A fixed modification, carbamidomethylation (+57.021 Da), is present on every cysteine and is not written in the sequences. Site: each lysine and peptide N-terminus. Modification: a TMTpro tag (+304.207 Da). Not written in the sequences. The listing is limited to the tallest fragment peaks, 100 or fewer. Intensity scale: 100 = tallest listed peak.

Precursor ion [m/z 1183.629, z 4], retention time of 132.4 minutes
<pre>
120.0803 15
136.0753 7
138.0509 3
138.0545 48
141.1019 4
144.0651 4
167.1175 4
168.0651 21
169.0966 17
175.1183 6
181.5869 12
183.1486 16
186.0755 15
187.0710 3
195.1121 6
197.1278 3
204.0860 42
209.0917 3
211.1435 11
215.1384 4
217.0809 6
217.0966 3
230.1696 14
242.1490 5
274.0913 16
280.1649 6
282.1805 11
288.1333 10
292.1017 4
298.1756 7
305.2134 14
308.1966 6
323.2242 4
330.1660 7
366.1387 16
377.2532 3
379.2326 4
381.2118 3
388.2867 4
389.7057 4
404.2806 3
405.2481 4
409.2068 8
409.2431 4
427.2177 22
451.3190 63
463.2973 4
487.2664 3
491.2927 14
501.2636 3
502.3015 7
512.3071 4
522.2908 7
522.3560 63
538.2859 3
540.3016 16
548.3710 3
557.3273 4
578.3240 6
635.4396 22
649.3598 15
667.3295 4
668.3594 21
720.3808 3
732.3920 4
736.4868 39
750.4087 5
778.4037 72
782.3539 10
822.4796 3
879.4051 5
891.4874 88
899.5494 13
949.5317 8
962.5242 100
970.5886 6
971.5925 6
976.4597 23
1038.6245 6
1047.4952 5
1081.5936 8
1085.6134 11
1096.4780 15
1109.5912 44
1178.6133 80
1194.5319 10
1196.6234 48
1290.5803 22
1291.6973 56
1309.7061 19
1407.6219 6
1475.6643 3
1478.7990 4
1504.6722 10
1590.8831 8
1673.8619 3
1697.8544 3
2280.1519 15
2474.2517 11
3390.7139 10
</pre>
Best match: WSAELAFSLPALPLSELQPPPPLTEEDAQDVDAYTLAK 99%
Mods: only the fixed ones | Calculated monoisotopic mass: 4730.4868 Da | Bonds covered: 19 of 37 | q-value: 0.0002 | Source protein: Cell division cycle protein 23 homolog (Cdc23, Q8BGZ4) | Organism: Mus musculus | Measured neutral mass: 4730.487 Da | Order not shown by the fragments: P10-L12, P13-Q18, P21-V31
Fragment matches: immonium F = 120.0803 | immonium Y = 136.0753 | internal-PA-28 = 141.1019 | internal-PP-28 = 167.1175 | internal-PA = 169.0966 | internal-LP-28 = 183.1486 | internal-DA = 187.0710 | internal-PP = 195.1121 | internal-LT-18 = 197.1278 | internal-LP = 211.1435 | internal-LT = 215.1384 | internal-SE = 217.0809 | internal-LQ = 242.1490 | internal-SLP-18 = 280.1649 | internal-LPA = 282.1805 | internal-SLP = 298.1756 | cleaved tag = 305.2134 | internal-PPL = 308.1966 | internal-LSE = 330.1660 | internal-PALP = 379.2326 | internal-PPPL = 405.2481 | internal-PPLT = 409.2431 | internal-PLSE = 427.2177 | y1 = 451.3190 | a1 = 463.2973 | b1 = 491.2927 | internal-PPPPL = 502.3015 | y2 = 522.3560 | internal-PPLTE = 538.2859 | internal-PLSEL = 540.3016 | b2 = 578.3240 | y3 = 635.4396 | b3 = 649.3598 | internal-PPLTEE = 667.3295 | internal-PLSELQ = 668.3594 | y4 = 736.4868 | a4 = 750.4087 | b4 = 778.4037 | b5 = 891.4874 | y5 = 899.5494 | b6 = 962.5242 | y6 = 970.5886 | y6 isotope = 971.5925 | a7 = 1081.5936 | y7 = 1085.6134 | b7 = 1109.5912 | b8-18 = 1178.6133 | b8 = 1196.6234 | b9-18 = 1291.6973 | b9 = 1309.7061 | b12 = 1590.8831 | y18 = 2280.1519 | y20 = 2474.2517

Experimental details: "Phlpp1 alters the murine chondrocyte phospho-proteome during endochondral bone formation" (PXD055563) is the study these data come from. This sample is of Mus musculus origin. Digestion of the proteins employed trypsin. The instrument in this experiment was Orbitrap Fusion Lumos.